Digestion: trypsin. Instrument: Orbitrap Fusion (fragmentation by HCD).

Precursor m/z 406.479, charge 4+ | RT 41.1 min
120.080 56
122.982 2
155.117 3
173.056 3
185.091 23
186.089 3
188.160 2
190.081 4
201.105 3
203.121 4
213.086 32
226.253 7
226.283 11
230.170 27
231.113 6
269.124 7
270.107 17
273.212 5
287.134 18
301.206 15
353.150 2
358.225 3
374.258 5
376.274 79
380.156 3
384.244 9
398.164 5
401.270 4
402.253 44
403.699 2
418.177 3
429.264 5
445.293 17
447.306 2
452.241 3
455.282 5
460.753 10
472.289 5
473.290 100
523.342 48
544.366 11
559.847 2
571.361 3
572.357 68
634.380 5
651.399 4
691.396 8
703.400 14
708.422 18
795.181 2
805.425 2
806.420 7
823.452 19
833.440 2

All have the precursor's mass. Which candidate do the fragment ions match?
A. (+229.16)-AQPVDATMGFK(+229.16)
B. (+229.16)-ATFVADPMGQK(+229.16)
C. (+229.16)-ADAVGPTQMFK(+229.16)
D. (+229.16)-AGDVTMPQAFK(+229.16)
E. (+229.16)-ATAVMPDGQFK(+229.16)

Select E ((+229.16)-ATAVMPDGQFK(+229.16)). Matched fragment ions of the b and y series: 4 for A, 3 for B, 3 for C, 4 for D and 11 for E.

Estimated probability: 0.99
Ion assignments: 120.080: immonium F, 173.056: internal-DG, 185.091: internal-PD-CO, 186.089: internal-GQ, 213.086: internal-PD, 230.170: cleaved tag, 270.107: internal-PDG, 273.212: a1, 301.206: b1, 374.258: a2, 376.274: y1, 384.244: b2-H2O, 398.164: internal-PDGQ, 402.253: b2, 445.293: a3, 452.241: y6-NH3²⁺, 455.282: b3-H2O, 460.753: y6²⁺, 473.290: b3, 523.342: y2, 544.366: a4, 572.357: b4, 634.380: y3-NH3, 651.399: y3, 691.396: y4-NH3, 703.400: b5, 708.422: y4, 806.420: y5-NH3, 823.452: y5